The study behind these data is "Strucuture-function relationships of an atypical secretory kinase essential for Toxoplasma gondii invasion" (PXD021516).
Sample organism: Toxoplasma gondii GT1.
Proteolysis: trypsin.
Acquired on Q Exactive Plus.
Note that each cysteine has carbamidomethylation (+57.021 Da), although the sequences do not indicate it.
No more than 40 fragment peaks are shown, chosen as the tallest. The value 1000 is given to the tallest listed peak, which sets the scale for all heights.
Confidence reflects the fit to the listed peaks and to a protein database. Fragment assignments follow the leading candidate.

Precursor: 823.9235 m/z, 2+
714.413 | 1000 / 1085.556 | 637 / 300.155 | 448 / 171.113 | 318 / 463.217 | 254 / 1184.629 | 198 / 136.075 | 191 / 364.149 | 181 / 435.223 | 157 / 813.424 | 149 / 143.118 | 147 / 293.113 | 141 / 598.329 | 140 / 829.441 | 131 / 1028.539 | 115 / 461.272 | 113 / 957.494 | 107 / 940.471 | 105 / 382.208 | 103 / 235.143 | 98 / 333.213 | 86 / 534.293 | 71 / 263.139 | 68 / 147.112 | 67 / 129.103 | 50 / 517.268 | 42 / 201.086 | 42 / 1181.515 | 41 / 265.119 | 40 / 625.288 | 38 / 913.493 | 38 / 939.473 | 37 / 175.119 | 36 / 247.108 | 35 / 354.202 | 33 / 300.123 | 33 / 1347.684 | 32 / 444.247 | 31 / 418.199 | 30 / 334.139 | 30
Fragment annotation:
mz,ion
147.11,y1+ +K
333.21,y3+ +SV
461.27,y4+ +Q
714.41,y7+ +PGV
829.44,y8+ +D
957.49,y9+ +Q
1028.54,y10+ +A
1085.56,y11+ +G
1184.63,y12+ +V
1347.68,y13+ +Y
171.11,b2+ +VA
300.16,b3+ +E
463.22,b4+ +Y
129.10,y1-H2O+
444.25,y4-NH3+
940.47,y9-NH3+
143.12,a2+
435.22,a4+
201.09,internal-AE
235.14,internal-YV-CO
263.14,internal-YV
265.12,internal-EY-CO
293.11,internal-EY
364.15,internal-AEY
382.21,internal-PGVQ
136.08,immonium Y
Match: VAEYVGAQDPGVQSVK
Reliability: confident
Calculated mass: 1645.8312 Da
Error: +0.8 ppm
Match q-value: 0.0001
Source protein: transaldolase (TGGT1_229360, S7V2K7)
Observed mass: 1645.832 Da